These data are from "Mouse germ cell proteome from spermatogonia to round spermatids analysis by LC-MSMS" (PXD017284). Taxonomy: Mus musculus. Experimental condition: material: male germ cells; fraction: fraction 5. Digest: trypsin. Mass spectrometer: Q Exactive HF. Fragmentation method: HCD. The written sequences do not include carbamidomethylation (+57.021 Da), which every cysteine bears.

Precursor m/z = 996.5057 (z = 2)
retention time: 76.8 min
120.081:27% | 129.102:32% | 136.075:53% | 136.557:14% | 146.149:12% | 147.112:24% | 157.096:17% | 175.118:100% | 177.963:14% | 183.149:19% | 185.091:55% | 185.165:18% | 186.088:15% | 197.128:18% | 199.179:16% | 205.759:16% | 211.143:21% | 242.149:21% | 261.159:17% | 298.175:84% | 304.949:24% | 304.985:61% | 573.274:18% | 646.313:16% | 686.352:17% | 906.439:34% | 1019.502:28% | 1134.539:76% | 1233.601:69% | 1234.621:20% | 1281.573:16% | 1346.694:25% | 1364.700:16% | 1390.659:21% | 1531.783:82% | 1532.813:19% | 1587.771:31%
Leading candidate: SPLYGQLVDLGYLSSSHR
Posterior probability: 99%
Alternative assignments: none in contention
Modified residues: none; Chemical formula: C89H138N24O28; Monoisotopic mass: 1991.0112 Da; Precursor error: -7.2 ppm; Backbone bonds with an ion: 10 of 17; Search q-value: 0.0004; Taxon: Mus musculus; Observed mass: 1990.997 Da; Order taken from the database: S1-P2, G5-Q6, D9-L10, G11-Y12, S14-H17
Ion assignments: 136.075 imm(Y) | 157.096 a2+ | 175.118 y1+ | 183.149 int. PL-CO | 185.091 b2+ | 186.088 int. GQ | 211.143 int. PL | 242.149 int. QL | 298.175 b3+ | 573.274 y5+ | 646.313 b6+ | 686.352 y6+ | 906.439 y8+ | 1134.539 y10+ | 1233.601 y11+ | 1346.694 y12+ | 1531.783 y14+